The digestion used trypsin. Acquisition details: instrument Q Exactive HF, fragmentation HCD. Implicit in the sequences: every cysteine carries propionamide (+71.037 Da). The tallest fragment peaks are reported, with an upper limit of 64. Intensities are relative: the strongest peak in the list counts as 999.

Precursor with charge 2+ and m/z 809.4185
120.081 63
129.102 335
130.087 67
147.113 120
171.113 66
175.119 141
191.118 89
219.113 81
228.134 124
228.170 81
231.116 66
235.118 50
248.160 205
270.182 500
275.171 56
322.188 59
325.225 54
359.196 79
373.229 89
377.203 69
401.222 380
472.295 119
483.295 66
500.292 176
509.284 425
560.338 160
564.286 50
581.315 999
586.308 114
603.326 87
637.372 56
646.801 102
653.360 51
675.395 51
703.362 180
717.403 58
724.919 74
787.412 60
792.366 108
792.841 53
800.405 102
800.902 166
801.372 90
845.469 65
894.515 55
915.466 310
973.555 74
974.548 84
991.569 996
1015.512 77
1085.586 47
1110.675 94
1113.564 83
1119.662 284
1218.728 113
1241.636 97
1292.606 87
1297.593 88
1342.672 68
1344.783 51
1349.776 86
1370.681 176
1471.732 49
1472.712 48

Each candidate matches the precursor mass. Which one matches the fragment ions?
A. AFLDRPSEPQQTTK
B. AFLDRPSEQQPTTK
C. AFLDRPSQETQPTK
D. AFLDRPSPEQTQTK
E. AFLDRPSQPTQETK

Chosen: E (AFLDRPSQPTQETK). Matched b and y fragment ions: 9 for A, 9 for B, 11 for C, 9 for D and 14 for E.

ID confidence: 99%
Fragment matches:
ion	m/z
Imm-F	120.081
y1-H2O	129.102
y1-NH3	130.087
y1	147.113
a2	191.118
b2	219.113
y2	248.160
y3-H2O	359.196
y3	377.203
y10++	586.308
b5	603.326
y6	703.362
b7	787.412
prec-H2O++	800.405
prec-NH3++	800.902
b8	915.466
y9	1015.512
b10	1113.564
b11	1241.636
a12	1342.672
b12	1370.681
b13	1471.732